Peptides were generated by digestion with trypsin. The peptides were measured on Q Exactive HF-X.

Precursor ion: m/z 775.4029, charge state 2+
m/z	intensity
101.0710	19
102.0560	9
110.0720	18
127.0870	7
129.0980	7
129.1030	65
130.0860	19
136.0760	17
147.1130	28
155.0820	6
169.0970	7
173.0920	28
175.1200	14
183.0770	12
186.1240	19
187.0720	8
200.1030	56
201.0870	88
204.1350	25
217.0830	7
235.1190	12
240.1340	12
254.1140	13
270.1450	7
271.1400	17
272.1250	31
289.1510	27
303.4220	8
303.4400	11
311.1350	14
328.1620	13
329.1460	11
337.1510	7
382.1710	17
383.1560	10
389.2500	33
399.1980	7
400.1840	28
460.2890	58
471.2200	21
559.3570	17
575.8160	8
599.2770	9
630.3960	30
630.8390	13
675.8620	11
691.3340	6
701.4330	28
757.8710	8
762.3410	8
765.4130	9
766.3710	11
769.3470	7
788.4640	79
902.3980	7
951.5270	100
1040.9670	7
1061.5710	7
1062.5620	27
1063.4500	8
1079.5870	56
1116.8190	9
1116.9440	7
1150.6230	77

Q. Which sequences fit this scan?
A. AEAQAQYSAAVAK[Carbamidomethyl]GK (prob. 90%)

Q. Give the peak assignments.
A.
mz,ion
101.07,Imm-Q
102.06,Imm-E
129.10,y(1)-H2O
130.09,y(1)-NH3
136.08,Imm-Y
147.11,y(1)
173.09,a(2)
183.08,b(2)-H2O
186.12,y(2)-H2O
200.10,int(AQ)
201.09,b(2)
204.14,y(2)
254.11,b(3)-H2O
271.14,int(AQA)
272.13,b(3)
311.14,int(EAQ-H2O)
328.16,int(QAQ)
329.15,int(EAQ)
382.17,b(4)-H2O
383.16,b(4)-NH3
389.25,y(3)
399.20,int(AQAQ)
400.18,b(4)
460.29,y(4)
471.22,b(5)
559.36,y(5)
575.82,y(11)^2+
599.28,b(6)
630.40,y(6)
630.84,y(12)-H2O^2+
701.43,y(7)
762.34,b(7)
788.46,y(8)
902.40,b(9)-H2O
951.53,y(9)
1061.57,y(10)-H2O
1062.56,y(10)-NH3
1079.59,y(10)
1150.62,y(11)

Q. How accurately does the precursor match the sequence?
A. With a calculated m/z of 775.4021, the error comes to +1.0 ppm.

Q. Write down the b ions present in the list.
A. b2, b3, b4, b5, b6 and b7.